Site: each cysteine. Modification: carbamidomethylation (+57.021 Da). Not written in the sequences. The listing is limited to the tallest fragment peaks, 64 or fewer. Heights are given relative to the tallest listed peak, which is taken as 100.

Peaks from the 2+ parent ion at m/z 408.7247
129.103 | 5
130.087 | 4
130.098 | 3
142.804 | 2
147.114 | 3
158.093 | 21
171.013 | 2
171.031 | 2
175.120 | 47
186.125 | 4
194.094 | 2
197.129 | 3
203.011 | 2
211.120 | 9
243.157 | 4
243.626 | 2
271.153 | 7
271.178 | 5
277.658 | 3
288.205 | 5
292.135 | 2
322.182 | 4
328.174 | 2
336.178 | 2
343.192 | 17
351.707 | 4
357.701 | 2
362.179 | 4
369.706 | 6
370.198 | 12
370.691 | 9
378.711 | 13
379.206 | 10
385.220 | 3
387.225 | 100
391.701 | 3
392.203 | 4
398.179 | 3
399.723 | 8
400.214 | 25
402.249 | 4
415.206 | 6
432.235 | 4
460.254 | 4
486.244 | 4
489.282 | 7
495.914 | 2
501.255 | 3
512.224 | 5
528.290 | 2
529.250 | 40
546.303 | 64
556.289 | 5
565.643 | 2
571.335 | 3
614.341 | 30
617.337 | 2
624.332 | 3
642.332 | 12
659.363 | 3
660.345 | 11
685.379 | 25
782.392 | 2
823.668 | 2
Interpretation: (carb)-ARGSNLR
ID confidence: probable
Modified residues: carbamylation on the N-terminus
Molecular formula: C31H57N15O11
Mass error: -1.7 ppm
Matched intensity: 57%
Backbone bonds with an ion: 6 of 6
Species: Trichoplusia ni
Order taken from the database: none
Interpreted peaks:
546.303,y5
175.120,y1
529.250,b5
614.341,a6
685.379,y6-NH3
400.214,parent-NH3++
158.093,y1-NH3
343.192,y6-NH3++
642.332,b6
399.723,parent-H2O++
271.153,b2
489.282,y4
415.206,b4
271.178,y2-NH3
512.224,b5-NH3
288.205,y2
243.157,a2
402.249,y3
351.707,y6++
501.255,a5
385.220,y3-NH3
398.179,b4-NH3
528.290,y5-H2O
328.174,b3

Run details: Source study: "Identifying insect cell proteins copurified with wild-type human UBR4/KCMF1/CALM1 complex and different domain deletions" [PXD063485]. In terms of species, the sample is from Trichoplusia ni. Conditions of this sample: strain: High Five cells; material: purified recombinant human UBR4/KCMF1/CALM1 complex with copurified insect proteins; extract: HisTrap affinity and size-exclusion purification. Protease for the digest: trypsin. Spectra from Orbitrap Exploris 480, fragmentation method HCD.